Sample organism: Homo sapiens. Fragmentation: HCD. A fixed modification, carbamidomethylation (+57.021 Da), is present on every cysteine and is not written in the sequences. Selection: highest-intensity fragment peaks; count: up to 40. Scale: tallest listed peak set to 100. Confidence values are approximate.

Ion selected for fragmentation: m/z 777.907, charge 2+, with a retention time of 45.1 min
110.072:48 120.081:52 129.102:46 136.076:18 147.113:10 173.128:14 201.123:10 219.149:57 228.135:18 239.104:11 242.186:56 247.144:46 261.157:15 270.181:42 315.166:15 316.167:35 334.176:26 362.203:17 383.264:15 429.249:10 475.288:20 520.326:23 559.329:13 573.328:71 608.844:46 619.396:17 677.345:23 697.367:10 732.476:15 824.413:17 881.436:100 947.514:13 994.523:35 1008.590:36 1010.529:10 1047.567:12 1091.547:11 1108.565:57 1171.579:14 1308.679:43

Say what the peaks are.
imm. F = 120.08, y1-H2O = 129.10, y1 = 147.11, SI-CO internal = 173.13, SI internal = 201.12, a2 = 219.15, IN internal = 228.14, b2 = 247.14, y2 = 261.16, SIN internal = 315.17, b3-H2O = 316.17, b3 = 334.18, y3 = 362.20, b4-H2O = 429.25, y4 = 475.29, y6 = 677.35, y7 = 824.41, y8 = 881.44, y9 = 994.52, y10-NH3 = 1091.55, y10 = 1108.57, y12 = 1308.68

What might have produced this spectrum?
VFSINLGFSDLTNK, 0.90

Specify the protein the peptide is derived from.
FACT complex subunit SPT16 (SUPT16H, Q9Y5B9), residues 376 to 389.